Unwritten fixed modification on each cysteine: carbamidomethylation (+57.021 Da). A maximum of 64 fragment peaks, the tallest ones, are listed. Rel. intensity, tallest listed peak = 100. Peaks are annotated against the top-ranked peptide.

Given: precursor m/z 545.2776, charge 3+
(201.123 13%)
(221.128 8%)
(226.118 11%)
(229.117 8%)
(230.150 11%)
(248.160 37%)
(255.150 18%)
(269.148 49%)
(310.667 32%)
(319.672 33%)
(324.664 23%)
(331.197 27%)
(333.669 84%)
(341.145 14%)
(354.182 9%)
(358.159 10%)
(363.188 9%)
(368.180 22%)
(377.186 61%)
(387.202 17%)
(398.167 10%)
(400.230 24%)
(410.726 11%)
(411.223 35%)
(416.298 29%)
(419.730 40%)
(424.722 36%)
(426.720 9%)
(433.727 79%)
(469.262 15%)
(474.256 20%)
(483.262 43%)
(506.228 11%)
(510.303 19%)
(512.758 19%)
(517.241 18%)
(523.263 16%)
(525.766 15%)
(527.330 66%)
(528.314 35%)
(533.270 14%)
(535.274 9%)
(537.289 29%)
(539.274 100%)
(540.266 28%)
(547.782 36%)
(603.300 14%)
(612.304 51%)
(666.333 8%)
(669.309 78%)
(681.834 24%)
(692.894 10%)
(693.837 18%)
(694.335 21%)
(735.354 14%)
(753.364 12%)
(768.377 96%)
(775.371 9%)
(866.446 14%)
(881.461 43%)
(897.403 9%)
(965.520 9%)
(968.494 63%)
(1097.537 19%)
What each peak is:
ion	m/z
y2	248.160
y3	411.223
y4	540.266
y5	669.309
y6	768.377
y7	881.461
y8	968.494
y9	1097.537
b3	400.230
b4	537.289
b4(2+)	269.148
b5	666.333
b5(2+)	333.669
b6	753.364
b6(2+)	377.186
b7	866.446
b7(2+)	433.727
b8	965.520
b8(2+)	483.262
b9(2+)	547.782
b10(2+)	612.304
b11(2+)	693.837
y2-H2O	230.150
b5-H2O(2+)	324.664
b6-H2O	735.354
b6-H2O(2+)	368.180
b7-H2O(2+)	424.722
b8-H2O(2+)	474.256
b10-H2O(2+)	603.300
parent-H2O(3+)	539.274
int(SL)	201.123
int(VE)	229.117
int(VEE)	358.159
b11(2+) 13C	694.335
Possible peptides: {"RKDHESLVEEYTK": 0.99}
PTMs: none; Formula: C70H112N20O25; Matched intensity: 68%; Bond coverage: 9 of 12; Source protein: Exocyst complex component SEC5 (CTHT_0033650, G0S5U5); Observed mass: 1632.811 Da

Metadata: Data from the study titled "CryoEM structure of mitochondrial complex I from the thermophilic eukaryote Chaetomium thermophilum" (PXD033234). Sample source (organism): Thermochaetoides thermophila. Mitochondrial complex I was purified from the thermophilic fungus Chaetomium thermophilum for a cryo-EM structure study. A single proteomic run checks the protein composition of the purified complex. The sample: material: purified mitochondrial complex I. Proteolysis was carried out with trypsin. Peptides were fragmented with HCD and the spectra were recorded on Orbitrap Fusion Lumos.